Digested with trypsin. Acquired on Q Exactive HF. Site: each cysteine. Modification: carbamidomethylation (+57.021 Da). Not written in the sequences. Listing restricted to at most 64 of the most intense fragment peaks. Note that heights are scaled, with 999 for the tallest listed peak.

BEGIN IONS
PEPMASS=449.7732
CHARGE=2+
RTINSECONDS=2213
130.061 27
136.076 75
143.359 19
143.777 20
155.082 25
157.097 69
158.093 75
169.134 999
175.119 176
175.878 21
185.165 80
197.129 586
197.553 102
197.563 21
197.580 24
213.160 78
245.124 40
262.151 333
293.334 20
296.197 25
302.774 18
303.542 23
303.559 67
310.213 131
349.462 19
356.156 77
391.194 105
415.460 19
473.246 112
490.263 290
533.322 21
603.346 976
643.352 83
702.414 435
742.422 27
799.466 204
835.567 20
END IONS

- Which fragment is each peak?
  y1	175.12
y2	262.15
y3	391.19
y4	490.26
y5	603.35
y6	702.41
y7	799.47
b2	197.13
b3	296.20
y1-NH3	158.09
y2-NH3	245.12
a2	169.13
internal VL-CO	185.17
internal VL	213.16
internal PVL	310.21

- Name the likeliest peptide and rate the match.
  VPVLVESR
Posterior probability: 99%